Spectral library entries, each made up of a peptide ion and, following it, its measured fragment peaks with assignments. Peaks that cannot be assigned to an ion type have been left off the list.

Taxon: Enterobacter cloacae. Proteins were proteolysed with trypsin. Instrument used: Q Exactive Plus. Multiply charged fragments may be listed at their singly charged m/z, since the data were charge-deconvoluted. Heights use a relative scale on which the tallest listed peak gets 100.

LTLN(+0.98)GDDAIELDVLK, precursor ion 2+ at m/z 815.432
129.103[18%] y_1-H2O
130.087[6%] y_1-NH3
147.113[15%] y_1
157.134[9%] internal-AI-CO
185.129[10%] internal-AI
187.145[82%] a_2
197.129[36%] b_2-H2O
201.124[13%] internal-LN(+0.98)-CO
215.140[66%] b_2
229.118[15%] internal-LN(+0.98)
260.198[17%] y_2
286.140[6%] internal-LN(+0.98)G
288.084[6%] internal-N(+0.98)GD
310.213[23%] b_3-H2O
330.167[15%] internal-TLN(+0.98)
359.267[15%] y_3
401.166[9%] internal-LN(+0.98)GD
403.111[6%] internal-N(+0.98)GDD
443.253[9%] b_4
457.231[7%] internal-ELDV
474.294[24%] y_4
587.379[25%] y_5
716.421[54%] y_6
783.348[8%] b_8-H2O
829.508[37%] y_7
900.546[32%] y_8
1015.574[33%] y_9
1130.596[19%] y_10
1187.620[72%] y_11
1284.631[8%] y_12-H2O
1302.647[100%] y_12
1415.731[50%] y_13
1516.778[7%] y_14
Estimated confidence: 0.99

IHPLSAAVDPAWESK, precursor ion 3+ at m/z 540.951
129.103[9%] y_1-H2O
159.092[11%] W immonium
234.145[14%] y_2
251.151[19%] b_2
284.124[5%] internal-DPA
298.175[5%] internal-PLS
345.178[5%] y_3-H2O
363.190[7%] y_3
369.214[7%] internal-PLSA
440.252[13%] internal-PLSAA
484.221[12%] internal-PAWE
549.265[19%] y_4
601.348[13%] b_6-H2O
619.360[14%] b_6
662.400[7%] a_7
690.395[53%] b_7
717.358[100%] y_6
832.384[19%] y_7
904.489[6%] b_9
Estimated confidence: 0.99